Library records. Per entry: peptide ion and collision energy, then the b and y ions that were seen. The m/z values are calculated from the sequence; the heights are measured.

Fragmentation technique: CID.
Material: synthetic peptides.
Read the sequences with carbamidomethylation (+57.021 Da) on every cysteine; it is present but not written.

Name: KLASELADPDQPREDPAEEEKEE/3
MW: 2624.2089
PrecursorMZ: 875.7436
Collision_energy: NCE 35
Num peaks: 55
265.153 1 b5++
277.103 1 y2+
313.223 1 b3+
332.145 1 y5++
357.213 1 b7++
400.255 1 b4+
405.198 3 y3+
432.185 1 y7++
529.298 3 b5+
534.241 3 y4+
538.225 1 y9++
633.322 1 b12++
642.382 5 b6+
663.283 3 y5+
680.797 1 y11++
711.373 2 b13++
713.419 5 b7+
729.323 3 y12++
775.894 2 b14++
792.326 2 y6+
793.352 23 y13++
828.446 66 b8+
833.408 59 b15++
850.866 1 y14++
881.934 1 b16++
899.392 100 y15++
917.453 4 b17++
925.499 1 b9+
956.906 6 y16++
960.416 42 y8+
981.974 10 b18++
992.424 9 y17++
1040.526 19 b10+
1046.495 13 b19++
1048.966 11 y18++
1075.443 1 y9+
1111.016 26 b20++
1113.488 3 y19++
1157.004 8 y20++
1168.584 2 b11+
1175.064 10 b21++
1192.522 19 y21++
1204.485 1 y10+
1239.585 1 b22++
1249.064 15 y22++
1265.637 2 b12+
1360.586 1 y11+
1421.738 1 b13+
1457.639 1 y12+
1550.781 1 b14+
1585.698 1 y13+
1665.808 1 b15+
1797.777 1 y15+
1912.804 1 y16+
1983.841 1 y17+

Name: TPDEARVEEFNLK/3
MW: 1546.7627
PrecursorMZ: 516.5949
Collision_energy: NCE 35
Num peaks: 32
147.113 1 y1+
199.108 6 b2+
260.197 2 y2+
261.158 1 y4++
314.135 3 b3+
335.661 2 b6++
374.240 1 y3+
385.196 2 b7++
390.200 1 y6++
443.177 5 b4+
449.717 4 b8++
514.214 1 b5+
514.238 1 b9++
517.785 1 y8++
521.308 4 y4+
553.304 26 y9++
587.772 2 b10++
617.825 29 y10++
644.794 5 b11++
650.351 8 y5+
670.315 1 b6+
675.338 100 y11++
701.336 5 b12++
723.865 52 y12++
769.384 1 b7+
779.393 2 y6+
878.462 2 y7+
898.427 1 b8+
1027.469 1 b9+
1105.600 1 y9+
1174.537 1 b10+
1288.580 1 b11+

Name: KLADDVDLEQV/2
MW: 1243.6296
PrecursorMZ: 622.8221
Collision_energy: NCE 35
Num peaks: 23
242.186 1 b2+
246.145 8 y2+
272.142 1 b5++
313.223 2 b3+
375.187 5 y3+
379.190 1 b7++
428.250 4 b4+
435.732 2 b8++
488.271 6 y4+
500.253 19 b9++
543.277 3 b5+
564.283 100 b10++
603.298 9 y5+
642.346 17 b6+
702.367 1 y6+
757.373 11 b7+
817.394 1 y7+
870.457 27 b8+
932.421 1 y8+
999.499 35 b9+
1003.458 2 y9+
1116.542 1 y10+
1127.558 5 b10+